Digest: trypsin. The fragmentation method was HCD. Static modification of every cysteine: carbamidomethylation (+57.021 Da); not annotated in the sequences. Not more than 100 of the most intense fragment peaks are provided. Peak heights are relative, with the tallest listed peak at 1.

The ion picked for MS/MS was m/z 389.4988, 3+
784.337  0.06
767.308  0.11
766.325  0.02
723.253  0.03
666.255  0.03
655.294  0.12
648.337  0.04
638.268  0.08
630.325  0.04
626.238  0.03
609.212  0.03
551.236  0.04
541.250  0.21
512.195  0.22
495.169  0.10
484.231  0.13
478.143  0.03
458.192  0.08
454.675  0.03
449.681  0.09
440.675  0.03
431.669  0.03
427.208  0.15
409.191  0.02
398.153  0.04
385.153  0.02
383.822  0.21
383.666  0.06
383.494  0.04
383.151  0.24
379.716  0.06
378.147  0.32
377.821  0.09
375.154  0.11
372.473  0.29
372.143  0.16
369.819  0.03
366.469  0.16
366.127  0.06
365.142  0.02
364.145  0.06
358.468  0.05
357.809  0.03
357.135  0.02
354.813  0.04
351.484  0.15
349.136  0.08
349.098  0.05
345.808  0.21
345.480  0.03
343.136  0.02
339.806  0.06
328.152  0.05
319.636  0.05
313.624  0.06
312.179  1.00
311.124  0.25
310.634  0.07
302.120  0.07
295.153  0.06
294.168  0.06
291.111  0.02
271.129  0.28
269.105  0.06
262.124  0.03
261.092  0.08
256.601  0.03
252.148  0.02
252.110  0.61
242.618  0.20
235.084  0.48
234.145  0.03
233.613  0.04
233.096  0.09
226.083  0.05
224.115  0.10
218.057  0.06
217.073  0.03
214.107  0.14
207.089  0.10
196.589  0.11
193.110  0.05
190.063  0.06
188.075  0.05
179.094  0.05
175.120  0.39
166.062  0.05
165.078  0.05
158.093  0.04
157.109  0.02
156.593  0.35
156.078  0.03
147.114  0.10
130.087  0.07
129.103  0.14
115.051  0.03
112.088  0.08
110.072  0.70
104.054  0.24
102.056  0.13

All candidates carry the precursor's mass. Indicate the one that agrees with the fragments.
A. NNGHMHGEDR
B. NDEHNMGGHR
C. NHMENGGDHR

Choice C, NHMENGGDHR.

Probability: 0.99
Peak identities:
175.120 y1+
312.179 y2+
156.593 y2++
427.208 y3+
214.107 y3++
484.231 y4+
242.618 y4++
541.250 y5+
271.129 y5++
655.294 y6+
328.152 y6++
784.337 y7+
458.192 y8++
351.484 y9+++
252.110 b2+
383.151 b3+
512.195 b4+
256.601 b4++
626.238 b5+
313.624 b5++
157.109 y1-H2O+
158.093 y1-NH3+
294.168 y2-H2O+
295.153 y2-NH3+
233.613 y4-H2O++
262.124 y5-H2O++
638.268 y6-NH3+
319.636 y6-NH3++
766.325 y7-H2O+
767.308 y7-NH3+
383.666 y7-H2O++
449.681 y8-NH3++
235.084 b2-NH3+
365.142 b3-H2O+
366.127 b3-NH3+
495.169 b4-NH3+
609.212 b5-NH3+
723.253 b7-NH3+
224.115 a2+
383.494 prec-H2O+++
383.822 prec-NH3+++
115.051 internal GG
233.096 internal ME-CO
261.092 internal ME
398.153 internal HME
102.056 E immonium
104.054 M immonium
110.072 H immonium
112.088 R-NH3 immonium